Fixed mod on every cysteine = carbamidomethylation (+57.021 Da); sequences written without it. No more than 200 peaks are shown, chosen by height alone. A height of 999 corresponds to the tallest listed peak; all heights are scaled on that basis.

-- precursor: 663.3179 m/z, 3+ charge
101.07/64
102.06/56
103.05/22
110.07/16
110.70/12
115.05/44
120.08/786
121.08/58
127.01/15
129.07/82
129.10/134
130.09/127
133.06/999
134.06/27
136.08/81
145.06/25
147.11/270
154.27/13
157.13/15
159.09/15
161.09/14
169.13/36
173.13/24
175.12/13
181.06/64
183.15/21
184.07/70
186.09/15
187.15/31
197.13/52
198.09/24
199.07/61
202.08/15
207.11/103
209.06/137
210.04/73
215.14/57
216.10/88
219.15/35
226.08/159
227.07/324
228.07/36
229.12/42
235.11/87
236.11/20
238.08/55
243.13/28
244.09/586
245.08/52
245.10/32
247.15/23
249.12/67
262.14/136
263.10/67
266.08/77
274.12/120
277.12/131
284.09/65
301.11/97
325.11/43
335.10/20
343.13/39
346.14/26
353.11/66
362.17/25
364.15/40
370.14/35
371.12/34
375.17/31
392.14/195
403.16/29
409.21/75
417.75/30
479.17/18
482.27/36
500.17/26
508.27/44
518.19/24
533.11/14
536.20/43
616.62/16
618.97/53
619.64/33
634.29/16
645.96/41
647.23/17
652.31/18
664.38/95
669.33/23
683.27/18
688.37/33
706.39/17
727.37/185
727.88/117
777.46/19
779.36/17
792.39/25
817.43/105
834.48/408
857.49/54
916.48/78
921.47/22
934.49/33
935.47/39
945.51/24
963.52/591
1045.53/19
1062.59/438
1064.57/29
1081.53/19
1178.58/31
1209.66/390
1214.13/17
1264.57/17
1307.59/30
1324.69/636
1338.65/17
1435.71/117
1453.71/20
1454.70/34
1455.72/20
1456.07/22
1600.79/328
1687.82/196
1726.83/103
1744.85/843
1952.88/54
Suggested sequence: DQGSFEDFVEGLRVFDK (confidence 0.99)
Mods: none | Monoisotopic mass: 1986.9323 Da | Mass error: -0.2 ppm | Explained intensity: 69% | Bonds covered: 14 of 16 | Order taken from the database: D1-Q2, L12-R13
Annotation: imm(Q) at 101.07 | imm(E) at 102.06 | imm(F) at 120.08 | imm(F) iso1 at 121.08 | y1-H2O at 129.10 | y1-NH3 at 130.09 | int. GS at 145.06 | y1 at 147.11 | int. SF-CO at 207.11 | a2 at 216.10 | int. FV-CO at 219.15 | b2-H2O at 226.08 | b2-NH3 at 227.07 | b2-NH3 iso1 at 228.07 | int. VE at 229.12 | int. SF at 235.11 | int. SF iso1 at 236.11 | b2 at 244.09 | int. ED at 245.08 | b2 iso1 at 245.10 | int. FV at 247.15 | int. FE-CO at 249.12 | y2 at 262.14 | int. DF at 263.10 | int. FE at 277.12 | b3-NH3 at 284.09 | b3 at 301.11 | int. SFE-H2O at 346.14 | int. DFV at 362.17 | int. SFE at 364.15 | b4-H2O at 370.14 | b4-NH3 at 371.12 | int. FED at 392.14 | y3 at 409.21 | y7++ at 417.75 | int. SFED at 479.17 | y8++ at 482.27 | y4 at 508.27 | b5-NH3 at 518.19 | b6-NH3 at 647.23 | y12++ at 727.37 | y6 at 777.46 | y13-NH3++ at 792.39 | y7 at 834.48 | y8-H2O at 945.51 | y8 at 963.52 | y9 at 1062.59 | y10 at 1209.66 | y11 at 1324.69 | y12-H2O at 1435.71 | y12 at 1453.71 | y13 at 1600.79 | y14 at 1687.82 | b15 at 1726.83 | y15 at 1744.85

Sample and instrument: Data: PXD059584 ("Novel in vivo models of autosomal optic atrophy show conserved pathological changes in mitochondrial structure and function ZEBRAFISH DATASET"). The origin of the sample is Danio rerio. The study tests how loss of Opa1, the gene behind autosomal optic atrophy, affects mitochondrial proteins in vivo, using zebrafish opa1 crispant larvae. Heads of opa1 crispant and buffer-injected control larvae at about 123 hours post fertilisation were compared by label-free proteomics. Sample conditions: material: larval heads. Proteolysis: trypsin. The peptides were measured on Q Exactive. Note that fragments of known charge are reported as if singly charged.